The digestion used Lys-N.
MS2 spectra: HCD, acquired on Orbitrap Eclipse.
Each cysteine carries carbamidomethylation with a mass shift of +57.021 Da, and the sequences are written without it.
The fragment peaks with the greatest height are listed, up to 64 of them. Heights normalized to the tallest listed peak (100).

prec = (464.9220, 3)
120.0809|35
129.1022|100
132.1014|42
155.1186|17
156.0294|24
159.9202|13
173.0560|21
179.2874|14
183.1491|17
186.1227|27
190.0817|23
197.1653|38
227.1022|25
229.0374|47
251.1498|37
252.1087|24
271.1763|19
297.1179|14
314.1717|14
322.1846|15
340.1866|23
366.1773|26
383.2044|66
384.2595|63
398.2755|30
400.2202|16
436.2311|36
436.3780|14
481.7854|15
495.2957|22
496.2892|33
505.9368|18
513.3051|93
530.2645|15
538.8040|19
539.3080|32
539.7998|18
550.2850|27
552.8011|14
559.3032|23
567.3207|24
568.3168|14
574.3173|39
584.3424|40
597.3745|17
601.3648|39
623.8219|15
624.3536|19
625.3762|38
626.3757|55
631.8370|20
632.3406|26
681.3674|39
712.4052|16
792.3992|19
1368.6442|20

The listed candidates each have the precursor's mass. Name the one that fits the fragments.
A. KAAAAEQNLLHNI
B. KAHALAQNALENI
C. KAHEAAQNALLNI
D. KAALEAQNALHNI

Selected: D, KAALEAQNALHNI.

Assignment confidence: firm
Ion assignments: 132.1014 y1, 271.1763 b3, 314.1717 int(ALE), 366.1773 y3-NH3, 383.2044 y3, 384.2595 b4, 436.2311 int(NALH), 495.2957 b5-H2O, 496.2892 y4, 513.3051 b5, 552.8011 y10-H2O^2+, 567.3207 y5, 574.3173 b11^2+, 584.3424 b6, 623.8219 y12-H2O^2+, 681.3674 y6, 712.4052 b7, 792.3992 y7-NH3